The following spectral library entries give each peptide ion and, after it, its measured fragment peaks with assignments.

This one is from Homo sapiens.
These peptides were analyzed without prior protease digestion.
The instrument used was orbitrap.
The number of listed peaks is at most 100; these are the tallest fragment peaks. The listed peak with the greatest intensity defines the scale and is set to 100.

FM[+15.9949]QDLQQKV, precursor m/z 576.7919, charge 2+
84.045 12 imm. Q-17
84.082 19 imm. K-17
86.097 20 imm. L/I
101.072 12 imm. Q
102.056 3
110.072 8
118.087 3 y1
120.081 49 imm. F
129.066 3
129.103 57
136.076 10
147.113 2
157.134 3
165.070 2
173.130 2
182.081 2
185.093 2
201.124 2
203.119 10
212.103 2
213.124 3
214.087 100
221.086 2
222.124 2
229.120 2
229.156 4 y2-17
231.114 11 b2-64
239.117 2
239.151 11
240.099 2
240.135 19
242.151 5
244.094 3
246.182 19 y2
257.125 5
257.162 3
276.102 4
278.085 4
285.011 3
295.112 15 b2
299.062 3
312.140 2
339.168 2
340.151 3
351.168 5
355.072 10
356.231 6 y3-18
357.172 7
357.222 6
359.172 4 b3-64
368.197 3
370.209 2 int LQQ
374.242 6 y3
391.129 4 int M[+15.9949]QD
420.736 2 y7-18^2
423.173 4 b3
463.236 2
468.211 4
471.262 2
474.198 2 b4-64
476.217 2
484.292 6 y4-18
485.274 4 y4-17
502.302 3 y4
503.254 2 y8^2
504.213 2 int M[+15.9949]QDL
520.180 2 b4-18
523.225 2
536.280 2
538.199 9 b4
544.791 7 prec-64^2
548.340 7
559.284 2
567.779 2 prec-18^2
587.283 4 b5-64
595.286 2
596.269 2
613.295 3
615.386 8 y5
623.281 3
632.276 3
651.283 5 b5
668.303 2
698.315 2
713.385 3 y6-17
715.342 4 b6-64
730.418 9 y6
779.342 2 b6
823.432 5
824.422 3
840.455 6 y7-18
841.444 14 y7-17
843.406 3 b7-64
858.468 14 y7
907.393 2 b7
941.505 2 y8-64
957.800 2
969.457 6
1005.497 3 y8
1151.631 16
Confidence in the match: high

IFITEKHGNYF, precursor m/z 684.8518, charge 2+
110.070 5 imm. H
120.082 44 imm. F
129.103 9
136.076 14 imm. Y
166.086 4 y1
173.129 18
187.145 3 int IT-28
195.089 3 int HG
201.124 3
215.139 4 int IT
230.115 2
233.165 100 a2
240.136 3
243.135 2
250.119 2 int NY-28
261.160 70 b2
278.115 2 int NY
309.132 4 int HGN
326.172 2
329.150 7 y2
335.136 2 int GNY
344.193 2
359.191 2 int TEK
362.208 3 int FIT
374.245 3 b3
377.192 2
437.223 2 int KHGN
449.721 1
458.240 7
461.241 8
464.238 2
472.191 2 int HGNY
473.240 2
475.293 2 b4
478.241 8
489.229 2 y8-18^2
496.255 2 int TEKH
498.233 8 y8^2
520.776 3 b9^2
531.773 5
545.772 4 y9-18^2
546.260 2 y9-17^2
553.272 2
554.777 12 y9^2
571.821 2
579.797 2
581.235 1
583.267 2
588.318 5
591.326 10
600.293 4
609.336 2
613.341 3
619.281 3
620.246 3 y5-17
628.311 10 y10^2
637.274 23 y5
645.224 2
650.286 2
656.396 6
666.358 3
666.798 7
667.311 5
675.871 3
729.328 2
730.322 1
738.394 4
747.346 2
748.333 3 y6-17
758.318 1
763.363 2
765.368 14 y6
780.401 7
802.384 4
812.360 2
813.343 4
830.381 14
848.390 2
851.477 6 b7-18
875.400 5
877.385 2 y7-17
894.408 10 y7
898.439 2
915.470 5
925.441 2
927.459 2
943.464 13
960.409 1
977.457 5 y8-18
978.430 6 y8-17
995.456 49 y8
1009.517 1
1040.531 3
1072.511 5
1073.492 2
1090.536 8 y9-18
1091.521 6 y9-17
1108.542 36 y9
1255.620 7 y10
1367.760 62
Confidence in the match: high

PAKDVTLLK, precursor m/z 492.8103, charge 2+
70.066 51 imm. P
72.081 11 imm. V
74.061 4 imm. T
84.045 4
84.081 20 imm. K-17
86.097 70 imm. L/I
87.056 3
101.072 3
110.072 6
118.086 2
120.081 100
129.103 39 y1-18
130.087 14 y1-17
132.077 4
132.102 3
136.076 9
140.071 4
141.103 27 a2
143.082 6
143.118 2
147.113 22 y1
169.098 14 b2
169.134 2
171.149 2
182.082 3
183.114 3
185.092 2
187.108 13
187.144 4
191.086 4
199.145 2
199.181 6
203.103 2
207.099 6
207.125 4
213.160 2
213.230 2
215.140 3
223.157 3
226.083 3
228.135 2
233.165 58
235.120 32
243.110 6
244.130 2
249.128 2
251.151 4
260.198 10 y2
261.160 10
269.108 4
277.119 4
296.198 2
297.192 3 b3
298.141 3 int DVT-18
316.151 3 int DVT
331.115 4
333.157 2
340.162 2
346.152 2
354.207 2 b7-18^2
366.161 7
373.282 2 y3
375.206 2
386.187 10
396.171 5
399.273 6
411.218 6
429.234 3 int DVTL
460.194 3
465.227 3
474.332 4 y4
477.223 6
483.238 38
511.288 3 b5
528.325 2
532.265 2
539.313 2
557.332 4
573.396 7 y5
580.265 2
591.228 2
593.279 3
594.266 4
596.354 2
608.250 5
612.342 5 b6
633.372 2
670.420 5 y6-18
688.425 16 y6
690.299 2
697.431 8
708.310 5
725.327 11
726.421 3
741.453 2
759.398 5
770.462 2
816.523 15 y7
887.548 14 y8
984.610 49 prec
Confidence in the match: high

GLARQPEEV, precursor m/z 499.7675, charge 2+
70.064 19 imm. P
72.082 27 imm. V
84.045 6 imm. E-18
84.082 10
86.097 84 imm. L/I
101.072 3 imm. Q
102.056 10 imm. E
110.072 16
112.088 2 imm. R-17
115.087 4
118.087 22 y1
120.081 17
129.103 15
132.102 2
136.076 3
143.118 47 a2
156.048 4
157.134 100 int LA-28
165.102 5
171.113 14 b2
173.074 3
183.113 14
185.129 31 int LA
197.129 2
199.108 4 int PE-28
211.114 3
214.171 5
217.100 3
227.104 8 int PE
228.136 2
229.119 39 y2-18
241.081 2
247.130 3 y2
263.660 2 b5^2
267.110 3
288.137 3
304.168 3
304.671 7
312.186 4 b6^2
327.152 3
340.159 2
346.656 2
347.721 2
355.168 5
355.667 7
356.145 3 int PEE
361.714 2
368.195 3 b7-17^2
377.209 2
384.188 10
385.724 3
398.253 11 b4
403.443 2
414.220 2
419.224 2
428.227 4
432.226 2 b8-18^2
435.211 2
436.241 5
441.235 8 b8^2
450.242 12
453.269 3
455.226 2
463.203 4
463.762 5
470.279 3
473.227 3 y4
485.775 8
491.270 3
526.312 21 b5
538.225 2
554.304 5
564.246 2
565.270 3
566.220 2
567.215 3
582.302 10
592.245 3
593.245 5
607.330 4
608.335 9
609.337 12
613.272 2
616.356 4
622.289 2
628.364 2
651.248 2
679.224 2
693.323 2
696.254 7
709.326 10
711.340 13
724.412 17 a7
752.408 37 b7
757.385 2 y6
813.336 7
828.421 8 y7
853.453 4 a8
881.449 7 b8
1077.437 5
Confidence in the match: high

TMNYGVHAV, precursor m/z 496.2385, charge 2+
70.063 7
72.082 37 imm. V
74.061 30 a1
84.045 17
84.082 15
86.097 34
87.057 7 imm. N
101.071 15
102.056 20
104.054 9 imm. M
110.072 33 imm. H
112.087 4
113.071 4
115.087 4
118.087 9 y1
120.081 9
129.066 3
129.103 31
132.103 5
136.076 12 imm. Y
140.082 5
143.119 3
157.097 100
157.134 7
167.082 4
173.129 8
183.113 4
199.181 5
201.124 16
203.103 4
205.101 76 a2
209.104 15
212.104 4
213.890 7
216.098 5
233.096 18 b2
237.136 7
239.114 4
240.099 10
246.091 5
249.092 6
250.119 6
261.124 4
265.123 8
275.150 6
278.115 8
284.160 4
294.156 9 int GVH
308.170 4 y3-18
310.151 5
326.184 42 y3
331.164 5
335.136 9 int NYG
337.176 6
345.688 21
347.139 5 b3
351.701 4
365.199 6
419.243 4
423.236 12
423.736 16
428.724 4
431.750 24
434.201 5 int NYGV
436.742 12
437.234 13
445.748 30
457.221 6 int YGVH
458.274 20
464.262 4
465.742 4
474.259 18
477.824 6
482.273 16 y5
487.268 12
487.758 72
517.241 4
526.253 5
528.262 10
534.266 21
543.263 4
554.236 6
563.297 4
571.264 16
607.323 4
614.306 7
625.278 4
642.301 16
645.337 12 y6
656.335 4
672.367 10
673.347 17
708.370 9
742.358 9 y7-17
744.416 6
759.380 19 y7
772.421 11
835.429 7
867.523 6
932.485 12
Confidence in the match: high